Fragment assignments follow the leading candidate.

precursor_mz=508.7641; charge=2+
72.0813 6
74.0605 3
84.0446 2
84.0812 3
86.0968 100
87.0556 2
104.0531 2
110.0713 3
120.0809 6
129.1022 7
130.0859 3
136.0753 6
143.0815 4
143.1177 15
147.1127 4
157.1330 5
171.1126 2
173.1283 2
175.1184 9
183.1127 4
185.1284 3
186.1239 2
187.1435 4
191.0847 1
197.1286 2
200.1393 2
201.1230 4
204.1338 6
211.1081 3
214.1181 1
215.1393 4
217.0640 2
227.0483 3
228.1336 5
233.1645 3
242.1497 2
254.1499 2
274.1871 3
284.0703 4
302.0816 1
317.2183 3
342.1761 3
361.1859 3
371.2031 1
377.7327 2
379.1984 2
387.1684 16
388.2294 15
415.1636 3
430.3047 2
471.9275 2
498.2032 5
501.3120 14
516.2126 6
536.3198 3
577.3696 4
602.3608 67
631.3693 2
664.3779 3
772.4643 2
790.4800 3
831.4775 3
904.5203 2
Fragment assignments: y1 175.1184, y2 274.1871, y3 388.2294, y4 501.3120, y5 602.3608, y7 772.4643, b3 302.0816, b4 415.1636, b5 516.2126, y3-NH3 371.2031, y7-H2O(2+) 377.7327, b2-H2O 227.0483, b3-H2O 284.0703, b5-H2O 498.2032, a2 217.0640, a4 387.1684, int(GI-CO) 143.1177, int(GI) 171.1126, int(NV-CO) 186.1239, int(IT-CO) 187.1435, int(IT-H2O) 197.1286, int(IN-CO) 200.1393, int(NV) 214.1181, int(IT) 215.1393, int(IN) 228.1336, imm. V 72.0813, imm. T 74.0605, imm. L/I 86.0968, imm. N 87.0556
Putative IDs:
#1 C[Pyro-carbamidomethyl]TGITINVR [moderate]
Precursor neutral mass: 1015.514 Da

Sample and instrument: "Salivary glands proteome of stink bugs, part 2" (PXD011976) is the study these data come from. Source organism: Nezara viridula. Recorded for this sample: material: salivary glands; sex and stage: mature female; extract: soluble protein extract, trypsin digest. For digestion, trypsin was used. Source instrument: Q Exactive Plus.